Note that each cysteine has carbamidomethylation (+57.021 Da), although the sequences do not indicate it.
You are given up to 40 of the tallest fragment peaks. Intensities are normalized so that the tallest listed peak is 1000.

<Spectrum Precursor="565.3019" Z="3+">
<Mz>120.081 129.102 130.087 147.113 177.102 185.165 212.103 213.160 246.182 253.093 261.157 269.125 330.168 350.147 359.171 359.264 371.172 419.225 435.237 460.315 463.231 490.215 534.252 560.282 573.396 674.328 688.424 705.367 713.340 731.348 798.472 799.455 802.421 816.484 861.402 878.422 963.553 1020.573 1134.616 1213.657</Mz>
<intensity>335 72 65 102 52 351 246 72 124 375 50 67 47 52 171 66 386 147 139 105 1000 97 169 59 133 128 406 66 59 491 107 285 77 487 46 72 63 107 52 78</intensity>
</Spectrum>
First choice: HDPLPNGFQDLTIVK
Est. probability: 99%
Elemental formula: C77H120N20O23
Calculated mass: 1692.8835 Da
Error: +0.2 ppm
Intensity explained: 82%
Source protein: Protein lap4 isoform X1 (LOC113496801, A0A7E5VUW9)
Position in protein: 1286-1300
Order taken from the database: H1-D2
Matched peaks: immonium F (120.081) | y1-H2O (129.102) | y1-NH3 (130.087) | y1 (147.113) | int(IV-CO) (185.165) | int(PN) (212.103) | int(IV) (213.160) | y2 (246.182) | b2 (253.093) | int(PNG) (269.125) | int(DLT) (330.168) | b3 (350.147) | y3 (359.264) | a4 (435.237) | y4 (460.315) | b4 (463.231) | b5 (560.282) | y5 (573.396) | b6 (674.328) | y6 (688.424) | b7-H2O (713.340) | b7 (731.348) | y7-H2O (798.472) | y7-NH3 (799.455) | y7 (816.484) | b8 (878.422) | y8 (963.553) | y9 (1020.573) | y10 (1134.616) | y11-H2O (1213.657)

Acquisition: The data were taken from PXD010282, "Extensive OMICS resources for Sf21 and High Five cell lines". Species in the dataset: Spodoptera frugiperda and Trichoplusia ni. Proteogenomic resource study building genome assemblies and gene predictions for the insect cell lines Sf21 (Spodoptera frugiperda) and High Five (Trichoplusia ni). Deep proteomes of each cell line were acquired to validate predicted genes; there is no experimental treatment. Conditions of this sample: strain: High Five; material: cells; extract: tryptic peptides, high pH reversed-phase prefractionated; method: MaxQuant Andromeda peak list, HCD FTMS. The peptides come from proteins digested with trypsin. Fragment peaks have been charge-reduced to 1+ wherever their charge could be determined.